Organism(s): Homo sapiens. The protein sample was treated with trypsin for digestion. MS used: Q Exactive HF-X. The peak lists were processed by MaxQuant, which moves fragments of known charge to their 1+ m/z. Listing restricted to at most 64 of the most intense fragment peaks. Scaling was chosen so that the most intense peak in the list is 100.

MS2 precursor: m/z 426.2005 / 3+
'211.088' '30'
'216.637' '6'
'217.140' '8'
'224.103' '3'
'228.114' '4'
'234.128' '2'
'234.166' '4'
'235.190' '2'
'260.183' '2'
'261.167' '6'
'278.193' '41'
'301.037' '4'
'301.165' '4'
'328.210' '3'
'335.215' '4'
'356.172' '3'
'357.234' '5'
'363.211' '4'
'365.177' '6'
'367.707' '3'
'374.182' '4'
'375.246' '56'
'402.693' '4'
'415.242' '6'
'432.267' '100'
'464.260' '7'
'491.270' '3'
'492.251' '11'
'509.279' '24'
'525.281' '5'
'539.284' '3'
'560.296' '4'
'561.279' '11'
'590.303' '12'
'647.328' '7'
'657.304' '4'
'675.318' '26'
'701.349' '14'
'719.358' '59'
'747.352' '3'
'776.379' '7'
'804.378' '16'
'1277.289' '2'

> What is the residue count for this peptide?
It contains 10 residues.

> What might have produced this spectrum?
AR(+6.02)EES(+79.97)WGPPR(+6.02)
How sure: confident

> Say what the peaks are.
278.193 y2 | 375.246 y3 | 432.267 y4 | 216.637 y4(2+) | 234.166 b2 | 363.211 b3 | 492.251 b4 | 260.183 y2-18 | 261.167 y2-17 | 357.234 y3-18 | 415.242 y4-17 | 301.165 y5-17(2+) | 217.140 b2-17 | 561.279 b5-98 | 747.352 b6-98 | 374.182 b6-98(2+) | 804.378 b7-98 | 402.693 b7-98(2+) | 335.215 a3 | 464.260 a4

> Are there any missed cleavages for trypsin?
It has none.